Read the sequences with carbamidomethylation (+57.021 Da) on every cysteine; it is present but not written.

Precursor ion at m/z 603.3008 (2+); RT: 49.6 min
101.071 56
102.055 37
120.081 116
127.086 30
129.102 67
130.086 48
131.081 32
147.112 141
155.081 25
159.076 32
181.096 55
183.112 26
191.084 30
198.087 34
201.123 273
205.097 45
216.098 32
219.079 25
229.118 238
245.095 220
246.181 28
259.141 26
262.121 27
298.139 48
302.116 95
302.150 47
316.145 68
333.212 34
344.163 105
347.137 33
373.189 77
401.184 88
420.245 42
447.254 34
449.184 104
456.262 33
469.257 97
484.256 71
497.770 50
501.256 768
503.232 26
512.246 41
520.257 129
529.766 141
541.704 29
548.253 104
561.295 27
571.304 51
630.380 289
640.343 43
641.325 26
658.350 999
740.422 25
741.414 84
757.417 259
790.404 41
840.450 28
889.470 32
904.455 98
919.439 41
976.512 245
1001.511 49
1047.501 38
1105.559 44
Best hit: FGPM[+15.9949]VPNGGSVK, 0.99
Modifications: oxidation on M4 | Elemental formula: C53H84N14O16S | Mass error: -3.3 ppm | Explained intensity: 67% | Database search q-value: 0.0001 | Protein: Bet v I/Major latex protein domain-containing protein (AXG93_4776s1200, A0A176VV36) | Protein positions: 56-67 | Species: Marchantia polymorpha | Measured neutral mass: 1204.587 Da | Stretches of unproven order: none
Ions assigned: 658.35 (y7) | 501.26 (y10++) | 757.42 (y8) | 245.10 (internal PM[+15.9949]) | 147.11 (y1) | 529.77 (y11++) | 520.26 (a5) | 120.08 (imm(F)) | 344.16 (internal PM[+15.9949]V) | 449.18 (b4) | 548.25 (b5) | 904.46 (y9) | 469.26 (y10-CH4SO++) | 302.12 (internal GPM[+15.9949]) | 401.18 (internal GPM[+15.9949]V) | 484.26 (b5-CH4SO) | 129.10 (y1-H2O) | 571.30 (p-CH4SO++) | 497.77 (y11-CH4SO++) | 1001.51 (y10) | 130.09 (y1-NH3) | 302.15 (b3) | 205.10 (b2) | 640.34 (y7-H2O) | 512.25 (internal PNGGSV) | 333.21 (y3) | 447.25 (y5) | 127.09 (internal GP-CO) | 246.18 (y2) | 840.45 (y9-CH4SO) | 561.30 (y6) | 641.33 (y7-NH3) | 155.08 (internal GP)

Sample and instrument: The sample was obtained from Marchantia polymorpha. Conditions of this sample: run type: fraction series; material: thallus with rhizoids; pooled conditions: Tak-1, Tak-2, Mpfer-1, Mpmri-1; extract: strong cation exchange fractionation; fraction: SCX fraction 5. enzyme=trypsin. Fragmentation was carried out by HCD, with Q Exactive Plus as the instrument.